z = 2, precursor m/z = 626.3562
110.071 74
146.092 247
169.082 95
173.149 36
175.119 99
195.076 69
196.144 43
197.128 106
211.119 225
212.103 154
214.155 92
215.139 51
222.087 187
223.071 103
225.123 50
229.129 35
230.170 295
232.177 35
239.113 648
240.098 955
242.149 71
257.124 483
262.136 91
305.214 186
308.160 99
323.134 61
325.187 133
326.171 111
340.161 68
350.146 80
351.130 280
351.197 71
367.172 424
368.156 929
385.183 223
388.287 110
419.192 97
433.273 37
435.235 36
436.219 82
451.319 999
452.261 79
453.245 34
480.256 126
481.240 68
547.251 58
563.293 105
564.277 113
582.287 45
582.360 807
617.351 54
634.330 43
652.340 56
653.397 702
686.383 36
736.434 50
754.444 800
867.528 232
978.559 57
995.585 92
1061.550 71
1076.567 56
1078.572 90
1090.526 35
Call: QQQLTAMK[TMTpro]
Probability: 0.99
Mods: a TMTpro tag on K8
Elemental formula: C47[13C]7H95N13[15N]2O16S
Matched intensity: 69%
What each peak is: int LT-H2O 197.128, int QL-CO 214.155, int LT 215.139, a2 229.129, b2-H2O 239.113, b2-NH3 240.098, int QL 242.149, b2 257.124, intact tag 305.214, b3-H2O 367.172, b3-NH3 368.156, b3 385.183, y1 451.319, b4-H2O 480.256, b4-NH3 481.240, b5-NH3 582.287, y2 582.360, precursor-H2O^2 617.351, b6-H2O 652.340, y3 653.397, y4-H2O 736.434, y4 754.444, y5 867.528, y6-NH3 978.559, y6 995.585

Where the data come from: The analysed material came from Mus musculus. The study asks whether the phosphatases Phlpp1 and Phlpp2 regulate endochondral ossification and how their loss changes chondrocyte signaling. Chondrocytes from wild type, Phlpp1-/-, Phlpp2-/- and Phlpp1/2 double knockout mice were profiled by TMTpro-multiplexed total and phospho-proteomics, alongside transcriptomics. Sample details: material: chondrocytes; extract: total protein (unenriched); fraction: 09. Enzyme: trypsin. Analysis was carried out on Orbitrap Fusion Lumos.